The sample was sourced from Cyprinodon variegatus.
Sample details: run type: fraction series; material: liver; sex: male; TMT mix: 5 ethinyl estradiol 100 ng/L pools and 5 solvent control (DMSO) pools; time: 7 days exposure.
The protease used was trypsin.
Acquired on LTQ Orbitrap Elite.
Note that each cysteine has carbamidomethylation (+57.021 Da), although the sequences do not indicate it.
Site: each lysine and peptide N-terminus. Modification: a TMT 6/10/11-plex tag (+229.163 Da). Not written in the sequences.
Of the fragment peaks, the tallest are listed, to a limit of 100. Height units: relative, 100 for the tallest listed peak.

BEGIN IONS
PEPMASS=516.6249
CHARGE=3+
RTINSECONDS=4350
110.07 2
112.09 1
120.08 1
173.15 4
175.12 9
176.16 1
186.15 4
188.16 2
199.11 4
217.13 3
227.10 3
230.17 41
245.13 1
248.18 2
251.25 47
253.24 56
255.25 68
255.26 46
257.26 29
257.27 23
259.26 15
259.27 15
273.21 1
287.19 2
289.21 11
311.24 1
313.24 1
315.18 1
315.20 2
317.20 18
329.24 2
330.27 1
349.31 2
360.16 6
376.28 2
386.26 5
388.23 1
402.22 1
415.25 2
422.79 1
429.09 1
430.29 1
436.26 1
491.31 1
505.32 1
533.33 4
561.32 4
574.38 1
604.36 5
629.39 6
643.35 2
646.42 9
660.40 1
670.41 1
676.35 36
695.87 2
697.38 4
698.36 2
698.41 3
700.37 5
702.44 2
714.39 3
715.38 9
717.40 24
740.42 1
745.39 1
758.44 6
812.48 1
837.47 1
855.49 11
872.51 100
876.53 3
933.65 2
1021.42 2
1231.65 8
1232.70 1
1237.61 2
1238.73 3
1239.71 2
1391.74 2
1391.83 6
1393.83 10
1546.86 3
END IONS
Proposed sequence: SPFDPENKR (near certain, 99%)
Mods: only the fixed ones | Elemental formula: C63[13C]8H112N16[15N]2O20 | Precursor mass error: +1.2 ppm | Backbone bonds with an ion: 6 of 8 | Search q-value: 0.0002
Ions assigned: y5 (872.51) | cleaved tag (230.17) | b4 (676.35) | b1 (317.20) | y5-NH3 (855.49) | a1 (289.21) | y1 (175.12) | y3 (646.42) | int PFD (360.16) | y3-NH3 (629.39) | y4-NH3 (758.44) | a2 (386.26) | b3 (561.32) | a3 (533.33) | y3-NH3++ (315.20) | imm R-NH3 (112.09) | y4++ (388.23) | imm F (120.08)